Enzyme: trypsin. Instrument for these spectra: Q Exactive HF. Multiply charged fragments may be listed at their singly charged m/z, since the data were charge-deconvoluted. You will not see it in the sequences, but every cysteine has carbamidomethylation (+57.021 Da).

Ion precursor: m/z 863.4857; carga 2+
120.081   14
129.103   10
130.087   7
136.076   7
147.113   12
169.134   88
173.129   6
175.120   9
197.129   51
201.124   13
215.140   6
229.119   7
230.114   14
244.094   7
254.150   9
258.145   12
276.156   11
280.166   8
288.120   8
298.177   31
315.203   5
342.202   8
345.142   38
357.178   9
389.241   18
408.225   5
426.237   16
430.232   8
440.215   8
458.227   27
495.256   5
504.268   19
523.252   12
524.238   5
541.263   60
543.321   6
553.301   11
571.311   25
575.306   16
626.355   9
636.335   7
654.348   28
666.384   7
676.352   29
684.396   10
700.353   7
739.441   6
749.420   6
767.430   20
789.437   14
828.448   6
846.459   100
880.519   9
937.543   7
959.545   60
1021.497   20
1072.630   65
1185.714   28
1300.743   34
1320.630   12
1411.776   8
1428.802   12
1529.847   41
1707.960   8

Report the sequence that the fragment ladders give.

The neutral mass calculated from the precursor m/z 863.4857 and charge 2+ is 1724.957 Da.

The y ladder begins at 19.018 (water plus a proton) and is read from the C-terminus:
y1 147.113: +128.095 = K
y2 276.156: +129.043 = E
y3 389.241: +113.085 = L/I
y4 504.268: +115.027 = D
y5 575.306: +71.038 = A
y6 676.352: +101.046 = T
y7 789.437: +113.085 = L/I
y8 846.459: +57.022 = G
y9 959.545: +113.086 = L/I
y10 1072.630: +113.085 = L/I
y11 1185.714: +113.084 = L/I
y12 1300.743: +115.029 = D
y13 1428.802: +128.059 = Q
y14 1529.847: +101.045 = T
End of the y ladder to MH+: 196.12 = perhaps P + V (order unknown)

b series from the N-terminal end, starting value H+ (1.007):
b2 197.129: +196.122 = perhaps P + V (order unknown)
b3 298.177: +101.048 = T
b4 426.237: +128.060 = Q
b5 541.263: +115.026 = D
b6 654.348: +113.085 = L/I
b7 767.430: +113.082 = L/I
b8 880.519: +113.089 = L/I
b9 937.543: +57.024 = G

That gives [196.122]TQDLLLGLTADLEK; these steps do not settle the rest. Leu and Ile weigh the same, so both are written L.

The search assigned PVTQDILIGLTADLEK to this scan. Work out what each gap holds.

196.122: PV, 196.121 by calculation
The peptide's calculated mass is 1724.956 Da.

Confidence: 99%
Fragment assignments:
129.103: y1-H2O+
130.087: y1-NH3+
147.113: y1+
169.134: a2+
173.129: VT-CO internal
197.129: b2+
201.124: VT internal
215.140: LT internal
229.119: DI internal
230.114: TQ internal
244.094: QD internal
258.145: y2-H2O+
276.156: y2+
280.166: b3-H2O+
288.120: TAD internal
298.177: b3+
342.202: DIL internal
345.142: TQD internal
357.178: QDI internal
389.241: y3+
408.225: b4-H2O+
426.237: b4+
458.227: TQDI internal
504.268: y4+
523.252: b5-H2O+
524.238: b5-NH3+
541.263: b5+
575.306: y5+
626.355: a6+
636.335: b6-H2O+
654.348: b6+
676.352: y6+
739.441: a7+
749.420: b7-H2O+
767.430: b7+
789.437: y7+
828.448: y8-H2O+
846.459: y8+
880.519: b8+
937.543: b9+
959.545: y9+
1072.630: y10+
1185.714: y11+
1300.743: y12+
1411.776: y13-NH3+
1428.802: y13+
1529.847: y14+